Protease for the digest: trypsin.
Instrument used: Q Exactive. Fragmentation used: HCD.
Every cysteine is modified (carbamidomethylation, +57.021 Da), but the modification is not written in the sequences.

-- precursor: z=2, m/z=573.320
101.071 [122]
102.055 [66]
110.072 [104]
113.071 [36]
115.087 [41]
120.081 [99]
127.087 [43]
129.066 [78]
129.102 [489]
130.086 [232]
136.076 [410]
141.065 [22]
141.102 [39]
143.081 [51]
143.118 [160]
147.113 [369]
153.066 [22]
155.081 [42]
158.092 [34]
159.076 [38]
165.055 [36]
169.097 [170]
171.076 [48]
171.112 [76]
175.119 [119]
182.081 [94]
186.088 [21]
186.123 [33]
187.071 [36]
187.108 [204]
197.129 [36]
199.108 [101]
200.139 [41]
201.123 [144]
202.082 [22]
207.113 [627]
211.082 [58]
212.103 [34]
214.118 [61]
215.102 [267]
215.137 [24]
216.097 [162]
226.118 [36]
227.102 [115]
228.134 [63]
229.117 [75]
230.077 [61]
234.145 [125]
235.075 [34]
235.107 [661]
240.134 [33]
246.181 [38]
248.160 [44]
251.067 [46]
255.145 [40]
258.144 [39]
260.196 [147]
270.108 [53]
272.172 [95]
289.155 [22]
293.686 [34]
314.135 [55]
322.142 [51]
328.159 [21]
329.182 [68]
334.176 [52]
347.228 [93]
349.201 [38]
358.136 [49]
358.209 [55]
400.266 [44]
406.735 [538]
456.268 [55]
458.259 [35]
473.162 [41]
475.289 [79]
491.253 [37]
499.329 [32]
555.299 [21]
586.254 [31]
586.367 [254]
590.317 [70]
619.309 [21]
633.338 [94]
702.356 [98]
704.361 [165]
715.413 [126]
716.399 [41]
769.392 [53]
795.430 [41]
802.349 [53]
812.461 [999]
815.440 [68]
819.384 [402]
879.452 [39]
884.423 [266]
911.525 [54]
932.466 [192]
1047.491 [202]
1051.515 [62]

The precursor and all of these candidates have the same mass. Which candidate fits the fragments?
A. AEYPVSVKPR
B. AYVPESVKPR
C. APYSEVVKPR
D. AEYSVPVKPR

B = AYVPESVKPR. b and y ions matched to peaks: 6 for A, 13 for B, 5 for C and 4 for D.

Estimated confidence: firm
Annotation: 102.055 = immonium E; 136.076 = immonium Y; 158.092 = y1-NH3; 175.119 = y1; 207.113 = a2; 235.107 = b2; 255.145 = y2-NH3; 272.172 = y2; 293.686 = y5²⁺; 314.135 = int(PES); 334.176 = b3; 349.201 = y6-H2O²⁺; 358.209 = y6²⁺; 400.266 = y3; 406.735 = y7²⁺; 456.268 = y8²⁺; 586.367 = y5; 715.413 = y6; 795.430 = y7-NH3; 812.461 = y7; 911.525 = y8
Looks chimeric with: VDIDNDQLSK, charge 2, m/z 573.79; its peaks: 147.113 = y1; 215.102 = b2; 234.145 = y2; 347.228 = y3; 475.289 = y4; 590.317 = y5; 704.361 = y6; 819.384 = y7; 932.466 = y8; 1047.491 = y9